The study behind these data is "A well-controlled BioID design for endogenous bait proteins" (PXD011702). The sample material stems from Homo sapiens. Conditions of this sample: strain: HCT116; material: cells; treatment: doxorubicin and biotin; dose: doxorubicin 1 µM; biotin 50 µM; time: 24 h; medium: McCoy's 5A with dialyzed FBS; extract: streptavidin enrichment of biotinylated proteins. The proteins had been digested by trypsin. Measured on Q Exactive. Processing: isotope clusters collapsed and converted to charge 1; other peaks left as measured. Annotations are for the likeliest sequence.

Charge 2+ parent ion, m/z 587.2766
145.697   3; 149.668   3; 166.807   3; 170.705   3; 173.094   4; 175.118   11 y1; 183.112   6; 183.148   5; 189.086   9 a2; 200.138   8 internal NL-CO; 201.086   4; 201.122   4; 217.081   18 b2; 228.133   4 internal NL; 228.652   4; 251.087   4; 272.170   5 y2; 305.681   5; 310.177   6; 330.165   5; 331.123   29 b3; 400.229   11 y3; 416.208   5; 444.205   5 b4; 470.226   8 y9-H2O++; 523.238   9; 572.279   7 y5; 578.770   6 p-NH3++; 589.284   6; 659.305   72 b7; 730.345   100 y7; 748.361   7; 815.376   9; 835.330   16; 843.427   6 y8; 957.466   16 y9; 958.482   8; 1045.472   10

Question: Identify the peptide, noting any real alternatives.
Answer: {"SENLASGDQPR": "99%"}

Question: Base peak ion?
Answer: Identity of m/z 730.345: y7 - the last 7 residues (ASGDQPR), charge 1+.

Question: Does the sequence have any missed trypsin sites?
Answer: Missed sites: 0.

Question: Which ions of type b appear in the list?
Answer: b2, b3, b4 and b7.

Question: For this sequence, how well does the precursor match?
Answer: The error is -3.0 ppm, given a calculated m/z of 587.2784.